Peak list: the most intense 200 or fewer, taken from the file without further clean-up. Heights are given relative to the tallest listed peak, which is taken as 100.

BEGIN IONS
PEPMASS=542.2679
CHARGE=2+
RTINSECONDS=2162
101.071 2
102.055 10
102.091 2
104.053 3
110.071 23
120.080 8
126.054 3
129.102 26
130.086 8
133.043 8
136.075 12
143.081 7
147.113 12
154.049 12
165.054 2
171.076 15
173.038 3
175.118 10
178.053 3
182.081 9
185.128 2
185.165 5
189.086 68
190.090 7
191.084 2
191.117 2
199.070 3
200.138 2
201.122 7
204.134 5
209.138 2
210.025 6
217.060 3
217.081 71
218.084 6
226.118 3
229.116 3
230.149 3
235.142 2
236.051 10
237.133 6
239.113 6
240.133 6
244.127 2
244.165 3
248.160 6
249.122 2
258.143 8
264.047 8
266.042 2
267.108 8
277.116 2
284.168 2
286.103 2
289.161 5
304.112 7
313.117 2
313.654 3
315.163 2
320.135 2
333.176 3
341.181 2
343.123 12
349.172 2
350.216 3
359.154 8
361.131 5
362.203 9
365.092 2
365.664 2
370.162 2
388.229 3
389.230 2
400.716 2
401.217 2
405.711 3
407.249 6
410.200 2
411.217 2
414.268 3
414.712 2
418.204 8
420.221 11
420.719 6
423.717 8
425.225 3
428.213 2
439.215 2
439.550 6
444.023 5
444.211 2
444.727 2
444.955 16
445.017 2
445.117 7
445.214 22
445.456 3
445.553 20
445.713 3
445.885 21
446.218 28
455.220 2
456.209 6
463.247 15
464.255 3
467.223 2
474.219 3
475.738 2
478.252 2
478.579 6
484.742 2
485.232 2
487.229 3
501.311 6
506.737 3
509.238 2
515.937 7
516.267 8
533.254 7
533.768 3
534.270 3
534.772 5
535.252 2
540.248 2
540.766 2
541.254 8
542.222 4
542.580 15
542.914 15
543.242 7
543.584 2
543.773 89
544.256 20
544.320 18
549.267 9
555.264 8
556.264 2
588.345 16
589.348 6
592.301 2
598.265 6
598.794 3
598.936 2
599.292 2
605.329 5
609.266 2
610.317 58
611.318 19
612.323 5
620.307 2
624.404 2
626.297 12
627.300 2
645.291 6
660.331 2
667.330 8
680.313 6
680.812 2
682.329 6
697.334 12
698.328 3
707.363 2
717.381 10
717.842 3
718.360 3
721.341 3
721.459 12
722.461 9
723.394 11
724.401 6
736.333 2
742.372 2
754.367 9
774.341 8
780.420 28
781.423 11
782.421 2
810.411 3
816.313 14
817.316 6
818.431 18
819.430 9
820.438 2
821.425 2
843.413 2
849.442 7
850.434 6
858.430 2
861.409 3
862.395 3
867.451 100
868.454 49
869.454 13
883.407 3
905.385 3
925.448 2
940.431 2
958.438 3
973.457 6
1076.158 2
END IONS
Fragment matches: 102.055 -> E immonium | 120.080 -> F immonium | 129.102 -> y1-H2O | 130.086 -> y1-NH3 | 147.113 -> y1 | 189.086 -> a2 | 190.090 -> a2 isotope | 199.070 -> b2-H2O | 217.081 -> b2 | 218.084 -> b2 isotope | 230.149 -> y2-H2O | 240.133 -> SGI-H2O internal | 248.160 -> y2 | 249.122 -> FT internal | 258.143 -> SGI internal | 286.103 -> b3-H2O | 304.112 -> b3 | 343.123 -> b4-H2O | 361.131 -> b4 | 362.203 -> y3 | 425.225 -> y8-H2O++ | 446.218 -> y4-NH3 | 456.209 -> b5-H2O | 463.247 -> y4 | 474.219 -> b5 | 533.254 -> prec-H2O++ | 592.301 -> y5-H2O | 610.317 -> y5 | 611.318 -> y5 isotope | 612.323 -> y5 2nd isotope | 723.394 -> y6 | 724.401 -> y6 isotope | 780.420 -> y7 | 781.423 -> y7 isotope | 782.421 -> y7 2nd isotope | 849.442 -> y8-H2O | 850.434 -> y8-NH3 | 867.451 -> y8 | 868.454 -> y8 isotope | 869.454 -> y8 2nd isotope
Sequences that fit:
- SESGIFTNTK - very strong
PTMs: none
Elemental formula: C46H74N12O18
Precursor mass error: -2.9 ppm
Backbone bonds with an ion: 8 of 9
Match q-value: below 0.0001
Species: Homo sapiens
Precursor neutral mass: 1082.521 Da
Order not fixed by the main ion series: S1-E2

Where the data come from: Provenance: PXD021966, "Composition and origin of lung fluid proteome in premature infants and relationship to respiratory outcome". organism=Homo sapiens. Global proteomics of tracheal aspirate and plasma from intubated extremely premature infants with lung injury, to find the composition and origin of lung fluid proteins and candidate biomarkers of later respiratory outcome. This deposit contains tracheal aspirate and plasma runs from different infants. Recorded for this sample: material: tracheal aspirate; clinical group: intubated premature infant with lung injury. Digest: trypsin. MS instrument: Q Exactive | fragmentation: HCD.